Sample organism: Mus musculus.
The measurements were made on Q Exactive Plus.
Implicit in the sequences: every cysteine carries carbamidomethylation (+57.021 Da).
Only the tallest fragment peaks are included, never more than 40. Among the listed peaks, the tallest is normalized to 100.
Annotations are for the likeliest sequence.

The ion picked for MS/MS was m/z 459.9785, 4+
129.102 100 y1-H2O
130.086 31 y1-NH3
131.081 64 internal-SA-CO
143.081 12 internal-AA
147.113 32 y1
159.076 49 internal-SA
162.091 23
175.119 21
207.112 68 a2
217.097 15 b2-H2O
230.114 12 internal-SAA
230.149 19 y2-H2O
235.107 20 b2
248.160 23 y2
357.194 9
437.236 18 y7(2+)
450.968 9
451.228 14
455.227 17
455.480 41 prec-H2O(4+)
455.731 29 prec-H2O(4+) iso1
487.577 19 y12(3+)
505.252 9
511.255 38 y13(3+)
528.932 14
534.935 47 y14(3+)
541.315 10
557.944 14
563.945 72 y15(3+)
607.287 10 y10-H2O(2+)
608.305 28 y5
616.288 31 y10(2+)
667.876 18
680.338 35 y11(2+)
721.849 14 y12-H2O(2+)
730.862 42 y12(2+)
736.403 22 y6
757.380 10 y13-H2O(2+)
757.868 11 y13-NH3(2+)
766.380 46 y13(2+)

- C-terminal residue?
  Lysine (K)

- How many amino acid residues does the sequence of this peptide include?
  Residue count: 16.

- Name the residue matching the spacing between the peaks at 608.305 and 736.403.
  A residue mass of 128.095, that of lysine (K), matches the observed gap of 128.098.

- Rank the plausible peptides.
  FSAATKDNEHKCSLTK, 99%